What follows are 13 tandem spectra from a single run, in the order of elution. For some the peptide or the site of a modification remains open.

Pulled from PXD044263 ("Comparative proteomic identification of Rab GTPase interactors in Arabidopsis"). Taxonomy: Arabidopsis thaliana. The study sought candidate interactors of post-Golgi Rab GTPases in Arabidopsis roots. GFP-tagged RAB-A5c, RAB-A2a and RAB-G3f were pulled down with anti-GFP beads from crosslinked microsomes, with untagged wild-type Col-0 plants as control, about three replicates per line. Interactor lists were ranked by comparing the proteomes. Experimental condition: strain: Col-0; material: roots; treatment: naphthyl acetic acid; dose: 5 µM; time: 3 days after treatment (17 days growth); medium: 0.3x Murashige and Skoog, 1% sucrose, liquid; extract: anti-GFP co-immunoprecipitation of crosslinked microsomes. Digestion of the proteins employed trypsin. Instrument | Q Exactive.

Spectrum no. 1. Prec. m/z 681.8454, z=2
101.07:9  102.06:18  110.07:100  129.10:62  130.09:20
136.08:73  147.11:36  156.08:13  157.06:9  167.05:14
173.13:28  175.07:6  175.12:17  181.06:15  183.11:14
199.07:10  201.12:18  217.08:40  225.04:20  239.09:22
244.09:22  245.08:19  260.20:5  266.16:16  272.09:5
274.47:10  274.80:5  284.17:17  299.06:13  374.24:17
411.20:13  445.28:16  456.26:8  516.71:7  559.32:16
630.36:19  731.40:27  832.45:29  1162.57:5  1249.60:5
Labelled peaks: 101.07 [immonium Q], 129.10 [y(1)-H2O], 130.09 [y(1)-NH3], 147.11 [y(1)], 173.13 [a(2)], 183.11 [b(2)-H2O], 201.12 [b(2)], 260.20 [y(2)], 374.24 [y(3)], 445.28 [y(4)], 559.32 [y(5)], 630.36 [y(6)], 731.40 [y(7)], 832.45 [y(8)], 1162.57 [y(11)], 1249.60 [y(12)]
Putative peptide: ISSDQTTANANIK (99%)
Formula: C55H95N17O23 | Matched intensity: 40% | Cleavages seen: 10 of 12 | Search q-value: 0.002 | Neutral mass: 1361.676 Da

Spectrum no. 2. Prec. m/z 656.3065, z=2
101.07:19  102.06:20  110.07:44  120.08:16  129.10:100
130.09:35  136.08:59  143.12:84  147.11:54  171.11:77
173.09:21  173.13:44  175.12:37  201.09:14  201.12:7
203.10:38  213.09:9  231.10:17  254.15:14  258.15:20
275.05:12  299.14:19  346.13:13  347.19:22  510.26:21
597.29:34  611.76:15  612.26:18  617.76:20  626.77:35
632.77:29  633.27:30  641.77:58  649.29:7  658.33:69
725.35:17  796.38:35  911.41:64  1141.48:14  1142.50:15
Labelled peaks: 101.07 [immonium Q], 102.06 [immonium E], 129.10 [y(1)-H2O], 130.09 [y(1)-NH3], 136.08 [immonium Y], 143.12 [a(2)], 147.11 [y(1)], 171.11 [b(2)], 173.09 [int AT], 201.09 [int AE], 203.10 [int TE-CO], 213.09 [int TE-H2O], 231.10 [int TE], 254.15 [b(3)-H2O], 258.15 [y(2)-H2O], 346.13 [int TED], 347.19 [y(3)], 510.26 [y(4)], 597.29 [y(5)], 725.35 [y(6)], 796.38 [y(7)], 911.41 [y(8)], 1141.48 [y(10)]
Putative peptide: VATEDAQSYAEK (99%)
Formula: C55H86N14O23 | Matched intensity: 63% | Cleavages seen: 8 of 11 | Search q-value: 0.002 | Neutral mass: 1310.598 Da

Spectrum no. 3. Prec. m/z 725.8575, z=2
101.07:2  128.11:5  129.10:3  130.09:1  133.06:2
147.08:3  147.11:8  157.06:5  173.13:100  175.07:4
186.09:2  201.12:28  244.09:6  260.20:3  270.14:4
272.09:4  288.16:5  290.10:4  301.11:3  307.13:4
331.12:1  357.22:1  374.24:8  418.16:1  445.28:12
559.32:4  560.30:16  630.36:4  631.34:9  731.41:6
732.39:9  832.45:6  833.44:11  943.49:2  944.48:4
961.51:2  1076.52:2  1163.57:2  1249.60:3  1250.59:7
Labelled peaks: 101.07 [immonium Q], 129.10 [y(1)-H2O], 130.09 [y(1)-NH3], 147.08 [int SS-CO], 147.11 [y(1)], 157.06 [int SS-H2O], 173.13 [a(2)], 175.07 [int SS], 186.09 [int AN], 201.12 [b(2)], 244.09 [int DQ], 260.20 [y(2)], 270.14 [b(3)-H2O], 272.09 [int SSD-H2O], 288.16 [b(3)], 290.10 [int SSD], 301.11 [int N[+0.9840]AN], 331.12 [int SDQ], 357.22 [y(3)-NH3], 374.24 [y(3)], 418.16 [int SSDQ], 445.28 [y(4)], 560.30 [y(5)], 631.34 [y(6)], 732.39 [y(7)], 833.44 [y(8)], 943.49 [y(9)-H2O], 961.51 [y(9)], 1076.52 [y(10)], 1163.57 [y(11)], 1250.59 [y(12)]
Putative peptide: SISSDQTTAN[+0.9840]ANIK (85%); else SISSDQ[+0.9840]TTANANIK (10%)
Formula: C58H99N17O26 | Matched intensity: 88% | Cleavages seen: 12 of 13 | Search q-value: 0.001 | Neutral mass: 1449.700 Da

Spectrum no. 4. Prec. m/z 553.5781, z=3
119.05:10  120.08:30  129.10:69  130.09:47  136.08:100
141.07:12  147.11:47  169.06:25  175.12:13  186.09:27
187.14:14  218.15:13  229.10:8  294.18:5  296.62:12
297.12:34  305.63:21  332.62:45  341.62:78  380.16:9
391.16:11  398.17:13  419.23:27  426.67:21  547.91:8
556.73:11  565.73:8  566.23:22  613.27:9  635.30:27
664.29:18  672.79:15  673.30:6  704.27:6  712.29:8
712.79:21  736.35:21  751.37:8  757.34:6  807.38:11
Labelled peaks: 129.10 [y(1)-H2O], 130.09 [y(1)-NH3], 147.11 [y(1)], 169.06 [b(2)-H2O], 218.15 [y(2)], 297.12 [b(3)-H2O], 398.17 [b(4)-H2O], 419.23 [y(4)], 547.91 [precursor-NH3^3], 556.73 [y(11)-H2O^2], 565.73 [y(11)^2], 613.27 [y(12)-H2O^2], 635.30 [y(6)], 664.29 [y(13)-NH3^2], 672.79 [y(13)^2], 736.35 [y(7)], 807.38 [y(8)]
Putative peptide: EGQTIDVAATSESNAK with a calcium ion in place of two protons (+37.947 Da) (unlocalised) (90%)
Neutral mass: 1657.712 Da

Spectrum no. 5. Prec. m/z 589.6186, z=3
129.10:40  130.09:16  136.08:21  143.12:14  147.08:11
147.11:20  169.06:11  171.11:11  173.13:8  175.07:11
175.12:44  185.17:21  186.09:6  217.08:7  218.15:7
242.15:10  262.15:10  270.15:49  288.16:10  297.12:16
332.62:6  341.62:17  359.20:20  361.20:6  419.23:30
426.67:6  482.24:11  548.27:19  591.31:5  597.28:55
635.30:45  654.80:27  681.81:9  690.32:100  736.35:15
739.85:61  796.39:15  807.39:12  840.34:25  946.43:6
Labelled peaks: 143.12 [int VA-CO], 147.08 [a(2)], 171.11 [int VA], 175.07 [b(2)], 175.12 [y(1)], 217.08 [int DT], 270.15 [b(3)-H2O], 288.16 [b(3)], 359.20 [y(5)^2], 482.24 [y(7)^2], 597.28 [y(9)^2], 654.80 [y(10)^2], 681.81 [y(11)-NH3^2], 690.32 [y(11)^2], 739.85 [y(12)^2], 796.39 [y(13)^2], 946.43 [y(7)-NH3]
Putative peptide: SSLVADTEMDEERKR selected as M+1 (99%)
Formula: C70H120N22O29S | Matched intensity: 55% | Cleavages seen: 8 of 14 | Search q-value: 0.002 | Neutral mass: 1765.834 Da (M+1 peak)

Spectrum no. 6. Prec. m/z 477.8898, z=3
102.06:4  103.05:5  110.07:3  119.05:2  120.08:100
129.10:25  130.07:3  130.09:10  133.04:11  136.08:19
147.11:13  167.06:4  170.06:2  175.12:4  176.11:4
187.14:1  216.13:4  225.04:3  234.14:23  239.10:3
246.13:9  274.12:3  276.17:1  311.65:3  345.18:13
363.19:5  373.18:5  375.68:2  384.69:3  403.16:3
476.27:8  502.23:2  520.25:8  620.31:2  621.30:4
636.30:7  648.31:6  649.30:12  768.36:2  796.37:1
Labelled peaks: 102.06 [immonium E], 120.08 [immonium F], 129.10 [y(1)-H2O], 130.09 [y(1)-NH3], 133.04 [immonium C(cam)], 147.11 [y(1)], 216.13 [y(2)-H2O], 234.14 [y(2)], 246.13 [int C[+57.0215]L-CO], 274.12 [int C[+57.0215]L], 345.18 [y(3)-H2O], 363.19 [y(3)], 373.18 [int TRN[+0.9840]], 403.16 [int C[+57.0215]LE], 476.27 [y(4)], 502.23 [int TRN[+0.9840]E], 520.25 [b(4)], 621.30 [a(5)], 636.30 [y(5)], 649.30 [b(5)], 768.36 [a(6)], 796.37 [b(6)]
Putative peptide: FTRN[+0.9840]EFC[+57.0215]LESK (95%)
Formula: C62H94N16O21S | Matched intensity: 79% | Cleavages seen: 7 of 10 | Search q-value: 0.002 | Neutral mass: 1430.648 Da

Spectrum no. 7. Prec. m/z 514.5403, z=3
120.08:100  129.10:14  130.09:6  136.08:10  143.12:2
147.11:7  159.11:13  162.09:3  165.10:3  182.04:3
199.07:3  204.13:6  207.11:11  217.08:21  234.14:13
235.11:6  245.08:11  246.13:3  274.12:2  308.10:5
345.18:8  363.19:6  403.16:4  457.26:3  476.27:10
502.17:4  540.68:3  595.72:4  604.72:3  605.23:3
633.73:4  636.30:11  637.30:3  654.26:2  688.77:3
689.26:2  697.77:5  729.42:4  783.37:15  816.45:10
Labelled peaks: 120.08 [immonium F], 129.10 [y(1)-H2O], 130.09 [y(1)-NH3], 136.08 [immonium Y], 147.11 [y(1)], 204.13 [y(2)], 207.11 [a(2)], 235.11 [b(2)], 595.72 [y(12)-H2O^2], 604.72 [y(12)^2], 636.30 [y(6)-H2O], 654.26 [y(13)^2], 688.77 [y(14)-H2O^2], 689.26 [y(14)-NH3^2], 697.77 [y(14)^2]
Putative peptide: FSVSGEGEGDATYGK with a calcium ion in place of two protons (+37.947 Da); the site is not settled (40%)
Neutral mass: 1540.599 Da

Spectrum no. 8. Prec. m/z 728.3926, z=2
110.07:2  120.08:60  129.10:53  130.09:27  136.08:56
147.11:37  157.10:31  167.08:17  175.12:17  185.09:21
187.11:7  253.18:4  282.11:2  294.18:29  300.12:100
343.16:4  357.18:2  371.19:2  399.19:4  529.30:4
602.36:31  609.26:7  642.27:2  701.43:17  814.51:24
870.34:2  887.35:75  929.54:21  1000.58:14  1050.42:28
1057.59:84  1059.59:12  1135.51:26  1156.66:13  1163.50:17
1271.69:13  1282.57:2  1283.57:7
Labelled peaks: 157.10 [a(2)], 167.08 [b(2)-H2O], 175.12 [y(1)], 185.09 [b(2)], 282.11 [b(3)-H2O], 300.12 [b(3)], 343.16 [int ADVG], 357.18 [int GADL], 371.19 [a(4)], 399.19 [b(4)], 529.30 [y(10)^2], 602.36 [y(5)], 642.27 [b(7)], 701.43 [y(6)], 814.51 [y(7)], 929.54 [y(8)], 1000.58 [y(9)], 1057.59 [y(10)], 1156.66 [y(11)], 1271.69 [y(12)]
Putative peptide: [+42.0106]-AADVGADLVGKIER (55%)
Neutral mass: 1454.771 Da

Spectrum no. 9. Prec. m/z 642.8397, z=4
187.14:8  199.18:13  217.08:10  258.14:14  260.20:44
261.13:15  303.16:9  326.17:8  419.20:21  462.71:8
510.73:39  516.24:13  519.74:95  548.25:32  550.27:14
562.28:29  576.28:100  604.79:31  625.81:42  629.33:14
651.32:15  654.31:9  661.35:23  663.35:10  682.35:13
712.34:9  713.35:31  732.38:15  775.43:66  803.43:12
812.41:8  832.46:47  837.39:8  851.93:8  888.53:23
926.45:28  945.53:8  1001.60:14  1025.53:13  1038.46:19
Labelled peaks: 258.14 [y(4)-H2O^2], 260.20 [y(2)], 261.13 [int IM[+15.9949]], 326.17 [b(5)^2], 419.20 [b(7)^2], 462.71 [b(8)^2], 510.73 [b(9)-H2O^2], 516.24 [int NKTD[+57.0215]], 519.74 [b(9)^2], 576.28 [b(10)^2], 625.81 [b(11)^2], 651.32 [b(5)], 682.35 [b(12)^2], 775.43 [y(6)], 812.41 [b(14)^2], 832.46 [y(7)], 837.39 [b(7)], 945.53 [y(8)], 1038.46 [b(9)]
Putative peptide: ELRDHADSNIVIM[+15.9949]LIGNKTD[+57.0215]LK (55%); else ELRDHADSNIVIM[+15.9949]LIGNK[+57.0215]TDLK (20%)
Neutral mass: 2567.330 Da

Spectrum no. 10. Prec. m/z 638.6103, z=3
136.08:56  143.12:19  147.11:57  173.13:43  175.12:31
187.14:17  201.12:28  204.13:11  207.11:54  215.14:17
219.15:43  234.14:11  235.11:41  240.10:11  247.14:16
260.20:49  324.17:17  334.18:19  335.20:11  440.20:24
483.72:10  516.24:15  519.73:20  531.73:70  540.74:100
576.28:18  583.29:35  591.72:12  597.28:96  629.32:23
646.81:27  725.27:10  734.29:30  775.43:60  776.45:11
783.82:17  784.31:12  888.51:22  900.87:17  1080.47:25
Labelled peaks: 136.08 [immonium Y], 147.11 [y(1)], 173.13 [a(2)], 201.12 [b(2)], 234.14 [y(2)], 334.18 [int SFV], 335.20 [y(3)], 591.72 [y(9)^2], 734.29 [y(12)^2], 783.82 [y(13)^2], 900.87 [y(15)^2]
Putative peptide: LSFVAVDYEQEMETSK with a calcium ion in place of two protons (+37.947 Da) (unlocalised) (90%)
Neutral mass: 1912.809 Da

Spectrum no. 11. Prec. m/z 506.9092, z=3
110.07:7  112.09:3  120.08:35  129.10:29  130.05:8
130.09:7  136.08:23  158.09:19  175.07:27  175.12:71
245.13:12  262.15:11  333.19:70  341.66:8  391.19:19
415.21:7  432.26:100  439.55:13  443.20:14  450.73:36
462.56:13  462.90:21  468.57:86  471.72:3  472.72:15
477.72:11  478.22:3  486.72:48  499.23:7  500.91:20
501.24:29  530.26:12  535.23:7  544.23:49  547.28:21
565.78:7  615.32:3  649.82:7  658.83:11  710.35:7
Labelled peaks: no ion series assigned
Putative peptide: unassigned
Neutral mass: 1517.706 Da

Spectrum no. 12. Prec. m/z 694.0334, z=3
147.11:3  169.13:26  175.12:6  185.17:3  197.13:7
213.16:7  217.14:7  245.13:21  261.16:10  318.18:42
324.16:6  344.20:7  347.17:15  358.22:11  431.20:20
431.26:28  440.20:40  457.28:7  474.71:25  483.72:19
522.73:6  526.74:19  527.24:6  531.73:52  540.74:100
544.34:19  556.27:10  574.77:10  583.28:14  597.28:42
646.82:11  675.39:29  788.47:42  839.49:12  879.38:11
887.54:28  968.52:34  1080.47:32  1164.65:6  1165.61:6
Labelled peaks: 147.11 [y(1)], 185.17 [int IV-CO], 213.16 [int IV], 217.14 [int IM-CO], 245.13 [int IM], 261.16 [y(2)], 318.18 [y(3)], 344.20 [int VIM], 347.17 [b(5)^2], 358.22 [int IML], 431.20 [b(7)-H2O^2], 431.26 [y(4)], 440.20 [b(7)^2], 457.28 [int IVIM], 474.71 [b(8)-H2O^2], 483.72 [b(8)^2], 531.73 [b(9)-H2O^2], 540.74 [b(9)^2], 544.34 [y(5)], 556.27 [b(4)], 597.28 [b(10)^2], 646.82 [b(11)^2], 788.47 [y(7)], 887.54 [y(8)], 1080.47 [b(9)]
Putative peptide: [+42.0106]-ELRDHADSNIVIMLIGNK (50%)
Neutral mass: 2079.078 Da

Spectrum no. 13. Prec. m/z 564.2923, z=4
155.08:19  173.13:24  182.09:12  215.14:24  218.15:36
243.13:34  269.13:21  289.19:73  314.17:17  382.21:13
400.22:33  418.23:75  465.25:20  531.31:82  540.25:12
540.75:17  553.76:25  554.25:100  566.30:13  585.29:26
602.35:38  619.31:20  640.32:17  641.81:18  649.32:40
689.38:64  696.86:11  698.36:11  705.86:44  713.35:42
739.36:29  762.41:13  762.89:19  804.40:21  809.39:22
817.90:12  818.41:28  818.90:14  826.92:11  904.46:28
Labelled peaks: 182.09 [b(2)-H2O], 215.14 [int IT], 218.15 [y(2)], 243.13 [int EL], 269.13 [b(3)-H2O], 289.19 [y(3)], 314.17 [int ALE], 382.21 [b(4)-H2O], 400.22 [b(4)], 418.23 [y(4)], 531.31 [y(5)], 585.29 [b(6)-NH3], 602.35 [y(6)], 640.32 [y(13)-H2O^2], 649.32 [y(13)^2], 689.38 [y(7)], 696.86 [y(14)-H2O^2], 705.86 [y(14)^2], 713.35 [b(7)-H2O], 762.41 [y(15)^2], 818.41 [y(16)-NH3^2], 826.92 [y(16)^2], 904.46 [y(10)]
Putative peptide: QASITTELIEIISGASALEAAK, carrying a calcium ion in place of two protons (+37.947 Da) at an undetermined site (90%)
Neutral mass: 2253.140 Da